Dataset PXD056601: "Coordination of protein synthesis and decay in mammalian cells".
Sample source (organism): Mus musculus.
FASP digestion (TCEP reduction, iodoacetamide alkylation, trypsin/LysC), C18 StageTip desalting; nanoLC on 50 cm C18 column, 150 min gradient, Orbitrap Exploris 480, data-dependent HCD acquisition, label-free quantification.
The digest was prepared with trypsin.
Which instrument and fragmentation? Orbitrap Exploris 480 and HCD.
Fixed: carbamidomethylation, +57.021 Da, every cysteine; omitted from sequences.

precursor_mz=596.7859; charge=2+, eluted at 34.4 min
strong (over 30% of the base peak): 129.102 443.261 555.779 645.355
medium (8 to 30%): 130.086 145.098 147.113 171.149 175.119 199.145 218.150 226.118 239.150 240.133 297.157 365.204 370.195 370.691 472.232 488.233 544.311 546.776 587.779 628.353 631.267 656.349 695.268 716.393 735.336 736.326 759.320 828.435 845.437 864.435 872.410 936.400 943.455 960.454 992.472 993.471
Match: QKLQEDEM[+15.9949]R
Confidence: 90%
Not ruled out: none close
PTMs: oxidation on M8
Formula: C47H81N15O19S
Error: +1.6 ppm
Intensity explained: 17%
Bonds covered: 3 of 8
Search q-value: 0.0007
Source protein: UBX domain-containing protein 1 (Ubxn1, Q922Y1)
Residues: 136-144
Species: Mus musculus
Identified fragments: y1 (175.119), y5 (695.268), y7 (936.400), y5-CH4SO (631.267), y7-CH4SO (872.410), b2-H2O (239.150), b2-NH3 (240.133), p-H2O^2 (587.779)